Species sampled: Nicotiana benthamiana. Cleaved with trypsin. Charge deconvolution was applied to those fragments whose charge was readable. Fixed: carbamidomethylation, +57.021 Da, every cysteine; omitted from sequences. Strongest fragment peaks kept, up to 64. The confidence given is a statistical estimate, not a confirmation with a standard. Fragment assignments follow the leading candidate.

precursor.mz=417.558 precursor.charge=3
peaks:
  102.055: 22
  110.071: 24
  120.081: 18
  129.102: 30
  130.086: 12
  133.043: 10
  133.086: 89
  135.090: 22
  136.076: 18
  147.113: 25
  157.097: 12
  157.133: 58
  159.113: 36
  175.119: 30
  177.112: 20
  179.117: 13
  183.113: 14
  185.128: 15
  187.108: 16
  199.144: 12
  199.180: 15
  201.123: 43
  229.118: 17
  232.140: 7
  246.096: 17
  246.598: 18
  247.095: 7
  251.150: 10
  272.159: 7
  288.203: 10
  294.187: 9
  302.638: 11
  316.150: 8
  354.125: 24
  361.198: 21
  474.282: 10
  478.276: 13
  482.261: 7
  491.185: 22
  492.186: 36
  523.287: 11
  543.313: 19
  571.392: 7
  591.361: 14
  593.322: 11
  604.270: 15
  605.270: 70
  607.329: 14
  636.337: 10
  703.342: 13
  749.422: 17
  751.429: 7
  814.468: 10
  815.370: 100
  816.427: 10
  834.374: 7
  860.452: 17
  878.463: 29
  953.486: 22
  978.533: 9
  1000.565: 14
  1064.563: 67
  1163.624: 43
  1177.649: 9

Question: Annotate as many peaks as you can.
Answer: 147.113 y1+, 159.113 y3++, 543.313 y5+, 272.159 y5++, 703.342 y6+, 816.427 y7+, 953.486 y8+, 1163.624 y10+, 129.102 y1-H2O+, 130.086 y1-NH3+, 201.123 y2-NH3+, 157.097 a2+, 102.055 immonium E, 110.071 immonium H, 133.043 immonium C(cam)

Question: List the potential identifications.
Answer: SPLHICPEVAK (0.99)

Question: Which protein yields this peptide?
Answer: tRNA-dihydrouridine(47) synthase [NAD(P)(+)] (LOC104219352, A0A1U7VPK1, Nicotiana sylvestris), residues 111 to 121; the same sequence is also encoded elsewhere (other genes: 2).